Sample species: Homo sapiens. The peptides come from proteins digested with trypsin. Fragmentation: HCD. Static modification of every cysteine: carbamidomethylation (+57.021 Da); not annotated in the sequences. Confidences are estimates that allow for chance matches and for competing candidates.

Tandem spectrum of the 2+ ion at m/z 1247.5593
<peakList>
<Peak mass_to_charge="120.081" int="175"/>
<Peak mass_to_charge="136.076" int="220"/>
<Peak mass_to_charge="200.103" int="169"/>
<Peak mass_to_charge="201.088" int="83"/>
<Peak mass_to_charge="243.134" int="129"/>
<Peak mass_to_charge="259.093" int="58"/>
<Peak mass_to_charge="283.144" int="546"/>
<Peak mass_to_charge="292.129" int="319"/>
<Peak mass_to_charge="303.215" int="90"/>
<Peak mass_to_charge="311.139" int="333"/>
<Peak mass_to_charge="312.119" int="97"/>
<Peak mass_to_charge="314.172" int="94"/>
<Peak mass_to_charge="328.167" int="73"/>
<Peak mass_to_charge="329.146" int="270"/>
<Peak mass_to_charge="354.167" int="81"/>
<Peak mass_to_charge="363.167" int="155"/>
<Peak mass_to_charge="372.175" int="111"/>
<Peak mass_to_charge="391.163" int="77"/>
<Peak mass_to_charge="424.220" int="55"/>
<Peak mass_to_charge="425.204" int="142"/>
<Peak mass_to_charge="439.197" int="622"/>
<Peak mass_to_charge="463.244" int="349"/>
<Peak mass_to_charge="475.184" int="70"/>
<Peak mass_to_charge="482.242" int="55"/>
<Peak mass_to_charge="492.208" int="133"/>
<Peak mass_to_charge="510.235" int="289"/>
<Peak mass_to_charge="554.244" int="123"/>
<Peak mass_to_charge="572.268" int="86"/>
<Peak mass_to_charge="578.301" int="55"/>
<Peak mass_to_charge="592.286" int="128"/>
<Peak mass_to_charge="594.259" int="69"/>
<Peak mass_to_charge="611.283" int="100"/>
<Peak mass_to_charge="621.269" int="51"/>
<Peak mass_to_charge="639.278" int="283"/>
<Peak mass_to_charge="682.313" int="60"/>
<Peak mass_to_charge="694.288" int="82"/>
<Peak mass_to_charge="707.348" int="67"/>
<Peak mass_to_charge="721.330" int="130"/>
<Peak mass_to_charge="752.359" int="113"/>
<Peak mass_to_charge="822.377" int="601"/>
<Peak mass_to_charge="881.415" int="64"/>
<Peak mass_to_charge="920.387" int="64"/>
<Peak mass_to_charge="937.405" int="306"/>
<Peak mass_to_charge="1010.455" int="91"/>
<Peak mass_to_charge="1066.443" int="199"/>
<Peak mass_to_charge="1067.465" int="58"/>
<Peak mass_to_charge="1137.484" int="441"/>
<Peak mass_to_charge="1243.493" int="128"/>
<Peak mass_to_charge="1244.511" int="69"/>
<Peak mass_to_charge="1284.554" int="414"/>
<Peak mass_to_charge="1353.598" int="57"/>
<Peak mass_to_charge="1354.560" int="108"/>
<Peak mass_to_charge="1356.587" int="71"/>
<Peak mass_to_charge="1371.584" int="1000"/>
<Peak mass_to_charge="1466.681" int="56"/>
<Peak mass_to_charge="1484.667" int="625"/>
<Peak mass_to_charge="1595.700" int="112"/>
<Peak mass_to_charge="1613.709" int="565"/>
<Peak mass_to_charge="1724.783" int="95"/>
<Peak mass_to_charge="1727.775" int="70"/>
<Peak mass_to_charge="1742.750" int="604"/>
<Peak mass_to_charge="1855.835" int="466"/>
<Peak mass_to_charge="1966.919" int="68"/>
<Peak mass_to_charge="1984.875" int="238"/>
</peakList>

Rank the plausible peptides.
FYQAELEELSFAEDTEECRK
Certainty: near certain, 99%

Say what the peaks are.
303.215: y2 +RK, 463.244: y3 +C, 592.286: y4 +E, 721.330: y5 +E, 822.377: y6 +T, 937.405: y7 +D, 1066.443: y8 +E, 1137.484: y9 +A, 1284.554: y10 +F, 1371.584: y11 +S, 1484.667: y12 +L, 1613.709: y13 +E, 1742.750: y14 +E, 1855.835: y15 +L, 1984.875: y16 +E, 311.139: b2 +FY, 439.197: b3 +Q, 510.235: b4 +A, 639.278: b5 +E, 752.359: b6 +L, 1010.455: b8 +EE, 1354.560: y11-17, 1595.700: y13-18, 621.269: b5-18, 283.144: a2, 482.242: a4, 611.283: a5, 200.103: QA internal, 201.088: AE internal, 243.134: EL internal, 259.093: EE internal, 292.129: YQ internal, 314.172: AEL internal, 329.146: QAE internal, 354.167: ELE-18 internal, 363.167: YQA internal, 372.175: ELE internal, 492.208: YQAE internal, 120.081: Imm-F, 136.076: Imm-Y

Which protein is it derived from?
Serpin B8 (SERPINB8, P50452), residues 111 to 130.

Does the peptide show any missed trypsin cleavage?
After R19; 1 in total.

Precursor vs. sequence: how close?
The expected m/z is 1247.5576, making the error +1.4 ppm.